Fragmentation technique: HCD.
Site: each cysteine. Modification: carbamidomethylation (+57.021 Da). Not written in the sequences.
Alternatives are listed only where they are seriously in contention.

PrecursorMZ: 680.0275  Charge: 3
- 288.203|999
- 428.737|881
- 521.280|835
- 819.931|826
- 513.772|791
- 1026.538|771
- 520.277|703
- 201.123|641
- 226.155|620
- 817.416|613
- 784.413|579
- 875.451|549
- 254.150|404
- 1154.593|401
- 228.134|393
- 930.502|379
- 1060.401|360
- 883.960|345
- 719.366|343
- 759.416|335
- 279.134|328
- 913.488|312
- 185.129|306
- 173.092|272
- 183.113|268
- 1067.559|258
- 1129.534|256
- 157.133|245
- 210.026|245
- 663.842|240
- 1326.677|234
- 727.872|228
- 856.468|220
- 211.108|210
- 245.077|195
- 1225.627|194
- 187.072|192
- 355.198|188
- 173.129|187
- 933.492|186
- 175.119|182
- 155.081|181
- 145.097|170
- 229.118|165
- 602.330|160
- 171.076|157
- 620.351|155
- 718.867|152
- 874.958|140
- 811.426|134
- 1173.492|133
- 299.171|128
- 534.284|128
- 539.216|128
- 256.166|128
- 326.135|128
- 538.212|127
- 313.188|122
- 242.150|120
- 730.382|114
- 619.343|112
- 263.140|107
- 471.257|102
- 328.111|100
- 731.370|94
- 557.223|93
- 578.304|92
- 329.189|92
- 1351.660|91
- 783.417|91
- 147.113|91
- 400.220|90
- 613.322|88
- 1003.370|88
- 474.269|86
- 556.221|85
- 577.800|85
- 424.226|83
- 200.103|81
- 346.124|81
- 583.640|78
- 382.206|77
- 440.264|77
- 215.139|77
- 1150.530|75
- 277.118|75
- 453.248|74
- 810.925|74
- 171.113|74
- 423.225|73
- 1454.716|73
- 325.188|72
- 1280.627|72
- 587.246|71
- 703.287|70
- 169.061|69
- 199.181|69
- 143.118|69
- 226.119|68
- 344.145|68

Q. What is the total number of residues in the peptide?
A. It contains 19 residues.

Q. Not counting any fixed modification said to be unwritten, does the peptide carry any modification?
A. No modification to report.

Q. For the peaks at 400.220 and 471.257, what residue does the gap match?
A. The residue mass of alanine (A) is 71.037, which matches the gap of 71.037.

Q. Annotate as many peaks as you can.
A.
y1: 175.119
y2: 288.203
y4: 474.269
y5: 602.330
y6: 730.382
y7: 817.416
y8: 930.502
y9: 1067.559
y9++: 534.284
y10: 1154.593
y10++: 577.800
y11: 1225.627
y11++: 613.322
y12: 1326.677
y12++: 663.842
y13++: 727.872
y14++: 784.413
y15++: 819.931
y16++: 883.960
y17++: 933.492
b2: 173.092
b4: 400.220
b5: 471.257
y15-H2O++: 810.925
y15-NH3++: 811.426
y16-H2O++: 874.958
y16-NH3++: 875.451
b2-H2O: 155.081
b3-H2O: 254.150
b4-H2O: 382.206
b5-H2O: 453.248
a2: 145.097
AL-CO internal: 157.133
TV-CO internal: 173.129
TV-H2O internal: 183.113
AL internal: 185.129
AD internal: 187.072
QA internal: 200.103
TV internal: 201.123
VQ internal: 228.134
DL internal: 229.118
LQ internal: 242.150
VQA internal: 299.171
QAL internal: 313.188
y10++ iso1: 578.304

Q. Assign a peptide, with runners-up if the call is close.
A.
1. ATVQALQTASHLSQQADLR | 0.99

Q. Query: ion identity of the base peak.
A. The ion at m/z 288.203 is y2, corresponding to the last 2 residues (LR), charge 1+.

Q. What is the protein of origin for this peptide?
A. Dolichyl-diphosphooligosaccharide--protein glycosyltransferase subunit 2 (RPN2, P04844), residues 160 to 178.